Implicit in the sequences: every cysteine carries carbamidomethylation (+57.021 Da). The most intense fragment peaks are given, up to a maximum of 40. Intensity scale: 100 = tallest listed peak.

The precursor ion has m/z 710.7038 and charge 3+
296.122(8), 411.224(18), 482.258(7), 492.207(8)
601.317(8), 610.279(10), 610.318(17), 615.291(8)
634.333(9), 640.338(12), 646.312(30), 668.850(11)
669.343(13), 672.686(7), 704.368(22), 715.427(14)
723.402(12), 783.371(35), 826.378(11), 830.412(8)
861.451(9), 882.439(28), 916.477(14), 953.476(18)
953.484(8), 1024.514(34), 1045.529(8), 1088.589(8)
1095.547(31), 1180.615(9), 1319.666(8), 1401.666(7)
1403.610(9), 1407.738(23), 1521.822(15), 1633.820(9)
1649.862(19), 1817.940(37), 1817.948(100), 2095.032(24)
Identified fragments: 646.312 -> y5 | 783.371 -> y6 +H | 882.439 -> y7 +V | 953.484 -> y8 +A | 1024.514 -> y9 +A | 1095.547 -> y10 +A | 668.850 -> y12^2 +QL | 1407.738 -> y13 +A | 704.368 -> y13^2 | 1649.862 -> y15 +EL | 1817.948 -> y17 +PA | 640.338 -> y18^3 +T | 672.686 -> y19^3 +P | 610.279 -> b6 | 1319.666 -> y12-NH3 | 296.122 -> b3-NH3 | 411.224 -> int PAEL | 482.258 -> int PAELA | 610.318 -> int PAELAQ
Putative peptide: NPTPAELAQLAAAVHVEENR
Confidence: 99%
Other contenders: none
Error: +1.4 ppm
Intensity explained: 62%
Bond coverage: 13 of 19
Neutral mass: 2129.090 Da

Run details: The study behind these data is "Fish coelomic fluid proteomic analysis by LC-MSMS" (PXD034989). Proteolysis: trypsin. Source instrument: timsTOF Pro.